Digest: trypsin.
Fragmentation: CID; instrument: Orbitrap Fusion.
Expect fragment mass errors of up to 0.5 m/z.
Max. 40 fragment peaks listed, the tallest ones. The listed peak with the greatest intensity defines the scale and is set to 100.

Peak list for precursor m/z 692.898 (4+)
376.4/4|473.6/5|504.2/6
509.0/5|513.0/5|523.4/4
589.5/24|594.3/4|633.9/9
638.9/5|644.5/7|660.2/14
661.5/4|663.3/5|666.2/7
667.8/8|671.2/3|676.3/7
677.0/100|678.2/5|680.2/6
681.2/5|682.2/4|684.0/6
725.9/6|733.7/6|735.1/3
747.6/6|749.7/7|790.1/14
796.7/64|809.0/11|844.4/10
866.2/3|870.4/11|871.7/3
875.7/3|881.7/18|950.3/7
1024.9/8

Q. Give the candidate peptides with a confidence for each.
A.
1) (tmt)-DPFAPLHK(ac)PPRPQPPEVAFK(tmt) 0.99

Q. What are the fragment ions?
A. 376.4 (y(1)), 523.4 (y(2)), 594.3 (y(3)), 796.7 (y(12) 2+), 881.7 (y(13) 2+), 950.3 (y(14) 2+), 633.9 (y(14) 3+), 809.0 (y(19) 3+), 660.2 (b(4)), 870.4 (b(6)), 589.5 (b(8) 2+ or b(3))

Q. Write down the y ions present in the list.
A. y1, y2, y3, y12, y13, y14 and y19.